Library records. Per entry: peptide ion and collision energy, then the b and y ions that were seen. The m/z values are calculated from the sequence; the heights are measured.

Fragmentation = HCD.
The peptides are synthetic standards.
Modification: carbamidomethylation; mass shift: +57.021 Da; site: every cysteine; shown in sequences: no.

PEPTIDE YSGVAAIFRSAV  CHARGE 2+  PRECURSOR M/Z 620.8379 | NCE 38
118.086	2	y1+
189.123	2	y2+
251.103	25	b2+
276.155	1	y3+
308.124	23	b3+
346.708	1	y6++
407.193	4	b4+
432.257	9	y4+
478.230	2	b5+
549.267	2	b6+
562.298	2	b11++
579.325	32	y5+
692.409	33	y6+
763.446	54	y7+
834.483	100	y8+
933.552	8	y9+
965.520	1	b9+
990.573	32	y10+
1077.605	20	y11+

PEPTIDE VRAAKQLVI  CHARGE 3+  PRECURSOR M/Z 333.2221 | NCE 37
132.102	86	y1+
256.177	26	b2+
263.677	5	b5++
327.214	18	b3+
327.706	39	b6++
384.248	7	b7++
398.251	52	b4+
526.346	100	b5+
654.405	28	b6+

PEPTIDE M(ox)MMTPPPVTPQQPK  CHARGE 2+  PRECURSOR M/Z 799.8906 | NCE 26
147.113	1	y1+
244.166	5	y2+
279.083	29	b2+
410.124	14	b3+
447.756	2	y8++
496.282	5	y9++
511.171	33	b4+
544.809	50	y10++
595.332	2	y11++
597.336	10	y5+
608.224	2	b5+
698.383	3	y6+
894.504	6	y8+
901.398	1	b8+
991.557	16	y9+
1002.446	2	b9+
1088.610	100	y10+
1189.658	7	y11+
1320.698	7	y12+

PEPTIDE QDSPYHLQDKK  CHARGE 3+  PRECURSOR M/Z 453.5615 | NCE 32
138.108	2	y2++
147.113	52	y1+
244.093	15	b2+
259.650	1	y4++
275.208	97	y2+
316.192	4	y5++
331.125	2	b3+
364.654	1	b6++
384.722	43	y6++
390.235	14	y3+
421.196	3	b7++
428.178	1	b4+
466.253	50	y7++
514.780	100	y8++
518.293	23	y4+
558.296	41	y9++
591.241	1	b5+
606.786	17	b10++
615.809	14	y10++
631.377	60	y5+
768.436	44	y6+
841.384	19	b7+
931.500	17	y7+
1028.552	3	y8+